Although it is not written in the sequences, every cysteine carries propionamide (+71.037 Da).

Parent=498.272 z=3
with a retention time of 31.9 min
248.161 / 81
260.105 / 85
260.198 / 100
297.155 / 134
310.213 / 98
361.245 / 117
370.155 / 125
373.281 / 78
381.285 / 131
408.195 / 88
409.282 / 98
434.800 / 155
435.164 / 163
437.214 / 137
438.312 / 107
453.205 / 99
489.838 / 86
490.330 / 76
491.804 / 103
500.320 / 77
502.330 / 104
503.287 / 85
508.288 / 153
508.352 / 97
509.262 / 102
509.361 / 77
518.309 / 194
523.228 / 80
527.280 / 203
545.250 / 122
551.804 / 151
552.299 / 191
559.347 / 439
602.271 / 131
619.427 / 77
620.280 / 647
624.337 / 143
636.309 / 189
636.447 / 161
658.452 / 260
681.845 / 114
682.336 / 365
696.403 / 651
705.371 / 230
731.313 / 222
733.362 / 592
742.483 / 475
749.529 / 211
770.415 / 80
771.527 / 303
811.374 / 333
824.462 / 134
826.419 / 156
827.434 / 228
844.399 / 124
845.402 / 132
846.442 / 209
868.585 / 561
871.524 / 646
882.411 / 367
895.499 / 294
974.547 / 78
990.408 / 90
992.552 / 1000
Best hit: LQMQPAQHGEIIK 99%
Molecular formula: C65H109N19O19S; Calculated mass: 1491.7868 Da; Intensity explained: 31%; Bond coverage: 7 of 12; Measured neutral mass: 1491.794 Da; Cleavage: one end was not made by the enzyme; Order taken from the database: L1-Q4, G9-E10, I12-K13
Explained peaks:
m/z 260.198: y2+
m/z 297.155: int QPA
m/z 373.281: y3+
m/z 437.214: int HGEI
m/z 551.804: y10-H2O++
m/z 552.299: y10-NH3++
m/z 559.347: y5+
m/z 620.280: int PAQHGE
m/z 681.845: y12-NH3++
m/z 696.403: y6+
m/z 824.462: y7+
m/z 895.499: y8+
m/z 974.547: y9-H2O+
m/z 992.552: y9+

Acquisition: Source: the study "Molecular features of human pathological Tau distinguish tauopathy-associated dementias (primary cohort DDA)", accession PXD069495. Sample origin: Homo sapiens. Conditions of this sample: material: cerebral cortex; clinical group: chronic traumatic encephalopathy; extract: sarkosyl-insoluble fraction. Digestion protease: trypsin. Data acquired on timsTOF Pro.